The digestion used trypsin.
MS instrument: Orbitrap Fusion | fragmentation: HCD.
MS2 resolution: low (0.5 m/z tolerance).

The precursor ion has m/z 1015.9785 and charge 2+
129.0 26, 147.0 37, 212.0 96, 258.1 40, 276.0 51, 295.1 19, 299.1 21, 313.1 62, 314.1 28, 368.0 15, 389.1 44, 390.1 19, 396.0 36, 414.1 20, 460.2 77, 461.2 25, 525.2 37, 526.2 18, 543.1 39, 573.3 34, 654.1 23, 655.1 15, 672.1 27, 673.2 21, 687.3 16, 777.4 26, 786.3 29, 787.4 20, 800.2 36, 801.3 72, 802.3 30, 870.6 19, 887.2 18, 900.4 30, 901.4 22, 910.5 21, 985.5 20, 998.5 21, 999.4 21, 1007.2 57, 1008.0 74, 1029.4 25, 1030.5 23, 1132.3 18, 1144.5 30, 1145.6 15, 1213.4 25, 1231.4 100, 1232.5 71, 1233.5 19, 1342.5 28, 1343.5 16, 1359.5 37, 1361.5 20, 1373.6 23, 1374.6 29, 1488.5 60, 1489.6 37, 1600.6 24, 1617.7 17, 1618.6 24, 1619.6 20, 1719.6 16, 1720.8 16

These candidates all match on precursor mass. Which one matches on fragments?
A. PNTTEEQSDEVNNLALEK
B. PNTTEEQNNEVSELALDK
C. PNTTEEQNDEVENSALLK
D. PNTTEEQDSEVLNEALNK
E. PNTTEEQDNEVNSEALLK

Candidate A: PNTTEEQSDEVNNLALEK. Matches among the b and y ions: 22 for A, 13 for B, 13 for C, 16 for D and 14 for E.

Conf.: 99%
Explained peaks: 129.0 is y(1)-H2O, 147.0 is y(1), 212.0 is b(2), 258.1 is y(2)-H2O, 276.0 is y(2), 295.1 is b(3)-H2O, 313.1 is b(3), 389.1 is y(3), 396.0 is b(4)-H2O, 414.1 is b(4), 460.2 is y(4), 461.2 is y(4) isotope, 525.2 is b(5)-H2O, 543.1 is b(5), 573.3 is y(5), 654.1 is b(6)-H2O, 672.1 is b(6), 687.3 is y(6), 800.2 is b(7), 801.3 is y(7), 802.3 is y(7) isotope, 887.2 is b(8), 900.4 is y(8), 901.4 is y(8) isotope, 910.5 is y(16)(2+), 1007.2 is prec-H2O(2+), 1029.4 is y(9), 1144.5 is y(10), 1145.6 is y(10) isotope, 1213.4 is y(11)-H2O or b(11)-NH3, 1231.4 is y(11), 1232.5 is y(11) isotope, 1342.5 is y(12)-NH3, 1343.5 is y(12)-NH3 isotope, 1359.5 is y(12), 1488.5 is y(13), 1489.6 is y(13) isotope, 1600.6 is y(14)-NH3, 1617.7 is y(14)